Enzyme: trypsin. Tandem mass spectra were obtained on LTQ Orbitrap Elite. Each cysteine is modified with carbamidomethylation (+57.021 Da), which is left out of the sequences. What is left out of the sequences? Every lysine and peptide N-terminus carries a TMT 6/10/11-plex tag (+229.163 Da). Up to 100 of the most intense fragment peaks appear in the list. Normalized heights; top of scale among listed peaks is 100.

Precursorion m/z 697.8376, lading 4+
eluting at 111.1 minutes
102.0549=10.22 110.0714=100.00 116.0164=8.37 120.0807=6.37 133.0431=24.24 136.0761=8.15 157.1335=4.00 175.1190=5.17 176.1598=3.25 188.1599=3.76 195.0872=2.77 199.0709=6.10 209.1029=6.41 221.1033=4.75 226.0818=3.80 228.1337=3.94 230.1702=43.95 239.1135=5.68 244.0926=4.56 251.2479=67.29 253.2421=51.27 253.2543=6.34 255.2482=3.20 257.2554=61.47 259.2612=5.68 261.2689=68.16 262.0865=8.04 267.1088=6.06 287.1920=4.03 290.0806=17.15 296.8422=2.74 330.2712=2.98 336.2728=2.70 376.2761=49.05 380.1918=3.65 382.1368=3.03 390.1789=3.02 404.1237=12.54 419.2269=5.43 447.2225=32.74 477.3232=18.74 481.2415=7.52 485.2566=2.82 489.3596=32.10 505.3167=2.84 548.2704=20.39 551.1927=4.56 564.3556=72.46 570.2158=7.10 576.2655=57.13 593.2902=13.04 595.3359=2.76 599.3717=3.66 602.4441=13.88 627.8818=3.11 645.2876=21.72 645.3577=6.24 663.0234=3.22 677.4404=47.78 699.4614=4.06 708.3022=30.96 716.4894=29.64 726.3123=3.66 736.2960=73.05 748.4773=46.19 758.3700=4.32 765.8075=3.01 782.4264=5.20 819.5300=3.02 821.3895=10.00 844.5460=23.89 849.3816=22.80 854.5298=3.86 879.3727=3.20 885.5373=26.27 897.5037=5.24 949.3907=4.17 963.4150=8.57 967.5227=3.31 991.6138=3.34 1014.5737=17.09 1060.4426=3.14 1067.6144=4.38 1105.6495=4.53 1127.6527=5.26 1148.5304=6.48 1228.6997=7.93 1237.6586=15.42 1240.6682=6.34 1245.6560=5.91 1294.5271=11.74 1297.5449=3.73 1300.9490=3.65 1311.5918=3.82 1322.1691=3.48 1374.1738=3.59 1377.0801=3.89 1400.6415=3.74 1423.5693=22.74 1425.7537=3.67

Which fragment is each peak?
Imm-E (102.0549); Imm-H (110.0714); Imm-C(cam) (133.0431); HA internal (209.1029); HT-H2O internal (221.1033); NE-H2O internal (226.0818); LN internal (228.1337); tag ion (230.1702); HT internal (239.1135); NE internal (244.0926); CE-CO internal (262.0865); EH internal (267.1088); b1 (287.1920); CE internal (290.0806); y1 (376.2761); LEH internal (380.1918); DEH internal (382.1368); a2 (419.2269); b2 (447.2225); y2 (477.3232); EHTL internal (481.2415); a3 (548.2704); y3 (564.3556); b3 (576.2655); y4 (677.4404); a4 (708.3022); b4 (736.2960); y5 (748.4773); a5 (821.3895); b5 (849.3816); b13-NH3^2 (879.3727); y6 (885.5373); b6 (963.4150); y7 (1014.5737); y8 (1127.6527); y9 (1228.6997); b9 (1294.5271); b10 (1423.5693)

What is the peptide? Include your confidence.
GCECLNESDEHTLEHALSTK
Match probability: 0.99

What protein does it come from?
Thioredoxin-like protein 1 (MGAL_10B070038, A0A8B6BNP8), residues 133 to 152 (shared; other genes: 1).

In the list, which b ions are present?
b1, b2, b3, b4, b5, b6, b9 and b10.

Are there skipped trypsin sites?
None present.

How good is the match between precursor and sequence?
The m/z should be 697.8375 in theory, so the error is +0.1 ppm.